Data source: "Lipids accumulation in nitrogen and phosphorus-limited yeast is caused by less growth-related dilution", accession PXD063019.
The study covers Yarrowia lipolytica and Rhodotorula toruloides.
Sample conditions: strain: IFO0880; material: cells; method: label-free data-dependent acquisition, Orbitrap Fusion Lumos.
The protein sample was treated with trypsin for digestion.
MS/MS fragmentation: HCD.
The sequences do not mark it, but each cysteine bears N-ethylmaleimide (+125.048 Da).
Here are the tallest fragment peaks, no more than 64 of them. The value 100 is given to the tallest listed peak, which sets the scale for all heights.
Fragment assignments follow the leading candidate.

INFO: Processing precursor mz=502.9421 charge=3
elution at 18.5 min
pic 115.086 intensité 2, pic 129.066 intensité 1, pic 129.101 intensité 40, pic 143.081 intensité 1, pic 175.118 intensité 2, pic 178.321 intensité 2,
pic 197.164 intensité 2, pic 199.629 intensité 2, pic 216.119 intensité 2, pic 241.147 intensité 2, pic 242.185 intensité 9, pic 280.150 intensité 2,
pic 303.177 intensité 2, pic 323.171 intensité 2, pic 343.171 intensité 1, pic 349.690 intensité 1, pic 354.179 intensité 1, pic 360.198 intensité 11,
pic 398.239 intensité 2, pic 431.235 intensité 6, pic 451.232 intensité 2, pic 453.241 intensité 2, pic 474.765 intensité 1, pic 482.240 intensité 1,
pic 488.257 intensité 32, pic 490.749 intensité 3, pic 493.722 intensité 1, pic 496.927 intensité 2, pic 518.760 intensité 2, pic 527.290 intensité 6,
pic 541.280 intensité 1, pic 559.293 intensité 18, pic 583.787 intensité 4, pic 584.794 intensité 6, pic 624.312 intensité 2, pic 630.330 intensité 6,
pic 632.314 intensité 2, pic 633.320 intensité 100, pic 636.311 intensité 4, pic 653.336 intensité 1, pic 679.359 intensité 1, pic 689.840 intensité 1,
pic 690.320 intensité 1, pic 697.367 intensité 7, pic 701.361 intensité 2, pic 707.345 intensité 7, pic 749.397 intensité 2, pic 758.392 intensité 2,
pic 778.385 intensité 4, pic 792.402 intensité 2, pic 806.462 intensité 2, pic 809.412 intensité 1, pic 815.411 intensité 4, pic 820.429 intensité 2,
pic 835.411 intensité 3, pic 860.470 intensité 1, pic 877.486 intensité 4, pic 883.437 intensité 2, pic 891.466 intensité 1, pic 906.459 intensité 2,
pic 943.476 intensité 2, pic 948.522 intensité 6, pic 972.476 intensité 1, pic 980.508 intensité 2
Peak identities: 175.12 y1 +R | 303.18 y3 +GA | 360.20 y4 +G | 431.24 y5 +A | 216.12 y5++ | 488.26 y6 +G | 559.29 y7 +A | 280.15 y7++ | 630.33 y8 +A | 701.36 y9 +A | 758.39 y10 +G | 815.41 y11 +G | 943.48 y12 +Q | 584.79 y14++ +PQ | 633.32 y15++ +P | 697.37 y16++ +K | 242.19 b2 +IK | 877.49 b9 | 948.52 b10 +A | 474.77 b10++ | 343.17 y4-NH3 | 115.09 int AA-CO | 129.07 int GA | 143.08 int AA | 323.17 int PPQ | 354.18 int PQQ | 451.23 int PPQQ
Shortlist:
#1 IKPPQQGGAAAGAGGAR 99%
PTMs: none
Formula: C63H107N23O20
Mass error: -1.2 ppm
Cleavages seen: 14 of 16
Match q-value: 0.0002